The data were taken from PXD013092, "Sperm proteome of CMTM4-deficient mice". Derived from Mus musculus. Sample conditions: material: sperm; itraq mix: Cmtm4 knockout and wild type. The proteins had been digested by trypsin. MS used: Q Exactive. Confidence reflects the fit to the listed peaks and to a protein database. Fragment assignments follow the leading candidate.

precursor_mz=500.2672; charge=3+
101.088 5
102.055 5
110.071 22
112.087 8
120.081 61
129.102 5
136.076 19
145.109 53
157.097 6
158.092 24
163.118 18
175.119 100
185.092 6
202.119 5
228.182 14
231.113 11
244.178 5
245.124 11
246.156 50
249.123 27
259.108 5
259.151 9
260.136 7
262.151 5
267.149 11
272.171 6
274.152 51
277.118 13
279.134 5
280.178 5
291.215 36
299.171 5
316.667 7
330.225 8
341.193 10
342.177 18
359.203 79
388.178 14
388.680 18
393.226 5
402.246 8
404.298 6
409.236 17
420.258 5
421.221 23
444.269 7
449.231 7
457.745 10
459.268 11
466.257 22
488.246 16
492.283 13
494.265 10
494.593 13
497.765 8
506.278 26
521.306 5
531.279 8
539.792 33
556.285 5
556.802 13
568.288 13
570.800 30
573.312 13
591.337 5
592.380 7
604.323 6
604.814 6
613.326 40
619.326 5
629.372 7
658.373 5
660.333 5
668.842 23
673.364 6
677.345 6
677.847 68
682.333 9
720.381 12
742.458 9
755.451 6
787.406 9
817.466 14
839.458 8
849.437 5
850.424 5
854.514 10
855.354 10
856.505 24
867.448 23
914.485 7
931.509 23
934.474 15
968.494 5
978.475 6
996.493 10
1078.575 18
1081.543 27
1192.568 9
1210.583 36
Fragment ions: E immonium at 102.055 | R-NH3 immonium at 112.087 | F immonium at 120.081 | cleaved tag at 145.109 | internal PS-CO at 157.097 | y1-NH3 at 158.092 | y1 at 175.119 | internal PS at 185.092 | y2-NH3 at 245.124 | a1 at 246.156 | y2 at 262.151 | b1 at 274.152 | internal GK[iTRAQ4plex] at 330.225 | y3-H2O at 341.193 | y3-NH3 at 342.177 | y3 at 359.203 | a2 at 393.226 | internal K[iTRAQ4plex]E at 402.246 | y6(2+) at 409.236 | b2 at 421.221 | internal NGK[iTRAQ4plex] at 444.269 | y7-NH3(2+) at 457.745 | internal GK[iTRAQ4plex]E at 459.268 | y7(2+) at 466.257 | y4 at 488.246 | prec-H2O(3+) at 494.265 | prec-NH3(3+) at 494.593 | b6-NH3(2+) at 497.765 | b6(2+) at 506.278 | y8-NH3(2+) at 531.279 | y8(2+) at 539.792 | b3 at 568.288 | b7(2+) at 570.800 | internal NGK[iTRAQ4plex]E at 573.312 | internal FNGK[iTRAQ4plex] at 591.337 | y9-H2O(2+) at 604.323 | y9-NH3(2+) at 604.814 | y9(2+) at 613.326 | b8(2+) at 619.326 | b4 at 682.333 | y6 at 817.466 | y7-NH3 at 914.485 | y7 at 931.509 | y8 at 1078.575
First choice: [iTRAQ4plex]-EFFNGK[iTRAQ4plex]EPSR, 99%
Elemental formula: C62[13C]6H103N17[15N]2O19
Monoisotopic mass: 1497.7820 Da
Explained intensity: 57%
Bond coverage: 8 of 9
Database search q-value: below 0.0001
From protein: Endoplasmic reticulum chaperone BiP (Hspa5, P20029)
Protein's organism: Mus musculus